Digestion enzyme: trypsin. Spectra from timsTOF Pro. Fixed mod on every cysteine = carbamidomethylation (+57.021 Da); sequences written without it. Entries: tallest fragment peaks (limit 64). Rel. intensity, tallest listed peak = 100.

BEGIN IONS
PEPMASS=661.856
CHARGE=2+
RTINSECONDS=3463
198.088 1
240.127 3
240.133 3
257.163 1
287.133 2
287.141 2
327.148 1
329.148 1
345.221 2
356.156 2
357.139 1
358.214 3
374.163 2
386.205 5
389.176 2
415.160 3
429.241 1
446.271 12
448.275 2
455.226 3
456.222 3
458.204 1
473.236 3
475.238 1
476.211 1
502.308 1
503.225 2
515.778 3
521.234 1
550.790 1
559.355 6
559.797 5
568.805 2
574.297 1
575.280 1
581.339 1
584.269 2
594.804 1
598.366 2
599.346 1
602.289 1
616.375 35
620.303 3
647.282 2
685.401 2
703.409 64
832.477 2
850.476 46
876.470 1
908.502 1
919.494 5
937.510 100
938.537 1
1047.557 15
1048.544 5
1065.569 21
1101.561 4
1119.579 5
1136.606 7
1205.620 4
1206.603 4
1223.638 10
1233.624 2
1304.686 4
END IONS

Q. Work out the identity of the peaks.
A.
345.221: y3 +GLR
446.271: y4 +T
559.355: y5 +L
616.375: y6 +G
703.409: y7 +S
850.476: y8 +F
937.510: y9 +S
1065.569: y10 +Q
1136.606: y11 +A
568.805: y11^2
1223.638: y12 +S
386.205: b4
473.236: b5 +S
620.303: b6 +F
429.241: y4-17
598.366: y6-18
599.346: y6-17
685.401: y7-18
919.494: y9-18
1047.557: y10-18
1048.544: y10-17
1119.579: y11-17
559.797: y11-18^2
1205.620: y12-18
1206.603: y12-17
240.133: b3-18
455.226: b5-18
602.289: b6-18
287.133: internal SAQ

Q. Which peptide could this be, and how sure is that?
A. VSAQSFSGLTGLR - high, 99%

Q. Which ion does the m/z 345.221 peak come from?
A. The m/z 345.221 peak is y3, meaning the last 3 residues (GLR), charge 1+.

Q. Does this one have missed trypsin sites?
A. Missed sites: 0.

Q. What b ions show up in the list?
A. b4, b5 and b6.